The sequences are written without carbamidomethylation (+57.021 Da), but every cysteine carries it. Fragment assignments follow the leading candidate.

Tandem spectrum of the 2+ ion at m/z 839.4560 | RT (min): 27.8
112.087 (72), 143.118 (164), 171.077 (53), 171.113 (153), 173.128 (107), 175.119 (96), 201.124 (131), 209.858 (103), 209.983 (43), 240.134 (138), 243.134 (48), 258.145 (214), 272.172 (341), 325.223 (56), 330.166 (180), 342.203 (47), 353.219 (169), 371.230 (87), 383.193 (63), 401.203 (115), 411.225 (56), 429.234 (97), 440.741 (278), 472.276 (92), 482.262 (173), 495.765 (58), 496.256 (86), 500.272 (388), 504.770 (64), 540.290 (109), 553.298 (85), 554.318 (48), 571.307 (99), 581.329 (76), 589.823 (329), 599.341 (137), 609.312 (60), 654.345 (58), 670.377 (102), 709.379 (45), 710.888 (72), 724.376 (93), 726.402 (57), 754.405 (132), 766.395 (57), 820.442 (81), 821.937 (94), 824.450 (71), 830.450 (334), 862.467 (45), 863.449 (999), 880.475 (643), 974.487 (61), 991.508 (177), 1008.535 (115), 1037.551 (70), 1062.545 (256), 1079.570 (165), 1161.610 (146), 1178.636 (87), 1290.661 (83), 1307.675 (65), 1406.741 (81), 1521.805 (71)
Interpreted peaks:
mz,ion
175.12,y1 +R
272.17,y2 +P
726.40,y6
880.48,y8 +PG
440.74,y8²⁺
1008.54,y9 +Q
504.77,y9²⁺
1079.57,y10 +A
540.29,y10²⁺
1178.64,y11 +V
589.82,y11²⁺
1307.68,y12 +E
654.35,y12²⁺
710.89,y13²⁺ +L
754.41,y14²⁺ +S
171.11,b2 +AV
258.15,b3 +S
371.23,b4 +L
500.27,b5 +E
599.34,b6 +V
670.38,b7 +A
1406.74,b14
709.38,y6-NH3
766.40,y7-NH3
862.47,y8-H2O
863.45,y8-NH3
991.51,y9-NH3
495.77,y9-H2O²⁺
496.26,y9-NH3²⁺
1062.55,y10-NH3
1161.61,y11-NH3
1290.66,y12-NH3
240.13,b3-H2O
353.22,b4-H2O
482.26,b5-H2O
581.33,b6-H2O
143.12,a2
472.28,a5
830.45,precursor-H2O²⁺
173.13,internal-SL-CO
201.12,internal-SL
243.13,internal-LE
330.17,internal-SLE
342.20,internal-LEV
429.23,internal-VSLE
609.31,internal-PGPSNR
112.09,immonium R-NH3
Sequence: AVSLEVAQPGPSNRPR (high, 99%)
Elemental formula: C71H120N24O23
Share of listed intensity explained: 86%
Bonds covered: 10 of 15
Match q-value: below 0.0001
Source protein: Basement membrane-specific heparan sulfate proteoglycan core protein (HSPG2, P98160)
Species: Homo sapiens
Specificity: one end was not made by the enzyme
Order not fixed by the main ion series: A1-V2, P9-G10, P11-R14

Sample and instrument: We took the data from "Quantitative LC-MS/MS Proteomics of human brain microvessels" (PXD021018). Organism(s): Homo sapiens. Sample conditions: material: brain microvessels; extract: tryptic peptides (FASP). The digestion used trypsin. Mass spectrometer Q Exactive HF, fragmentation HCD.